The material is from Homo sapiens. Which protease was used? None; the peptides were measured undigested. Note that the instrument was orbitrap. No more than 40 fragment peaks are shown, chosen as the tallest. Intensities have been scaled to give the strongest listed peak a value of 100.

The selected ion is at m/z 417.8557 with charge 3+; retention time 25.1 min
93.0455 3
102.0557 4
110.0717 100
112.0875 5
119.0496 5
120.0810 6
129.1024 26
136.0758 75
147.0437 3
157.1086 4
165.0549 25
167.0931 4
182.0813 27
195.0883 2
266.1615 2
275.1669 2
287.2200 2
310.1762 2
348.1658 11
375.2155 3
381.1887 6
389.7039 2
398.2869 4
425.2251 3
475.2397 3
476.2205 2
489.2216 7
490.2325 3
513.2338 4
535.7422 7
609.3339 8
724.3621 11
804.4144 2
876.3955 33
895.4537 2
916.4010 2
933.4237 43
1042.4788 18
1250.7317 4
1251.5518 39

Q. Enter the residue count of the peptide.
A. 10 residues in total.

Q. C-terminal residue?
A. Y, tyrosine.

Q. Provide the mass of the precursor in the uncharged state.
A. 1250.545 Da = 3 × (m/z − 1.00728).

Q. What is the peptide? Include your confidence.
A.
1. RAFRDDDGHY (secure)

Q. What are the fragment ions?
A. imm(H) 110.0717, imm(R-NH3) 112.0875, imm(F) 120.0810, imm(Y) 136.0758, internal-GH-CO 167.0931, y1 182.0813, internal-GH 195.0883, b4^2 266.1615, b3 375.2155, b6^2 381.1887, b9^2 535.7422, b7 876.3955, b8 933.4237, parent 1251.5518

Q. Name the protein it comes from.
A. Anoctamin-7 (ANO7, Q6IWH7), residues 830 to 839.